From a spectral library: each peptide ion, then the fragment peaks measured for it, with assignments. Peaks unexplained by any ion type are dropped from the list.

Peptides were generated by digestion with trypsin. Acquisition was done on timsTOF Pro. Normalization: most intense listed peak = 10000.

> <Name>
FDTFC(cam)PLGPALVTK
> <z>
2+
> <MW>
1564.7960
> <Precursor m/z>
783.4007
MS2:
• 235.102,252 (a(2))
• 248.156,410 (y(2))
• 249.119,277 (int(TF))
• 308.103,677 (int(FC(cam)))
• 346.134,874 (b(3)-H2O)
• 347.223,1135 (y(3))
• 364.143,1016 (b(3))
• 409.148,646 (int(TFC(cam)))
• 483.216,1744 (a(4))
• 493.201,817 (b(4)-H2O)
• 511.211,410 (b(4))
• 528.288,2291 (y(10) 2+)
• 549.330,476 (int(PLGPAL))
• 628.394,1750 (y(6))
• 643.242,812 (a(5))
• 643.348,558 (y(12)-H2O 2+)
• 652.351,471 (y(12) 2+)
• 653.232,1578 (b(5)-H2O)
• 671.241,2815 (b(5))
• 685.414,2408 (y(7))
• 774.387,1140 (parent-H2O 2+)
• 798.497,312 (y(8))
• 895.551,10000 (y(9))
• 1055.576,1454 (y(10))
• 1056.580,1818 (y(10) 13C)
Reliability: firm